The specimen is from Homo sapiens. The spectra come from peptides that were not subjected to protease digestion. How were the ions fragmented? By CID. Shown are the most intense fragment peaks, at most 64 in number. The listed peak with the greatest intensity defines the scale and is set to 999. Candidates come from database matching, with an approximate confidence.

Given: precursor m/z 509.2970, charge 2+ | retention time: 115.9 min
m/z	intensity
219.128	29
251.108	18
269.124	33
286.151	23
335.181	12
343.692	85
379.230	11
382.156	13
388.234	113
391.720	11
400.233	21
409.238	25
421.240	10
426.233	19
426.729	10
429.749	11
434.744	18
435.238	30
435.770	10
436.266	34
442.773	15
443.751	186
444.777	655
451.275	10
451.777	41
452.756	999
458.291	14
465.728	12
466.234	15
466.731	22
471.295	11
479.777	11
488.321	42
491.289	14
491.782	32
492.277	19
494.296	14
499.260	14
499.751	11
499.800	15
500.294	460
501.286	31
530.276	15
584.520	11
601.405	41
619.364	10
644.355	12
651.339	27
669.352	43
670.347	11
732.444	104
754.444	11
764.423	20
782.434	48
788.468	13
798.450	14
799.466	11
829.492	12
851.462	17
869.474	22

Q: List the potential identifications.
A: ERMLRLSL
How sure: 0.99

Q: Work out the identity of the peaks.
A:
  488.321 y4
  601.405 y5
  732.444 y6
  444.777 y7²⁺
  286.151 b2
  530.276 b4
  343.692 b5²⁺
  799.466 b6
  400.233 b6²⁺
  443.751 b7²⁺
  471.295 y4-NH3
  435.770 y7-H2O²⁺
  436.266 y7-NH3²⁺
  269.124 b2-NH3
  669.352 b5-NH3
  335.181 b5-NH3²⁺
  782.434 b6-NH3
  391.720 b6-NH3²⁺
  869.474 b7-NH3
  434.744 b7-H2O²⁺
  435.238 b7-NH3²⁺
  500.294 parent-H2O²⁺

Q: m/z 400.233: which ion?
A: You are looking at b6²⁺ at m/z 400.233, which corresponds to the first 6 residues (ERMLRL), charge 2+.

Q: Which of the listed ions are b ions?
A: b2, b4, b5, b6 and b7.

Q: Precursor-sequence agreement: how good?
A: The calculated m/z is 509.2973, so the error is -0.6 ppm.

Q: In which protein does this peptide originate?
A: Endoplasmin (HSP90B1, P14625), residues 740 to 747.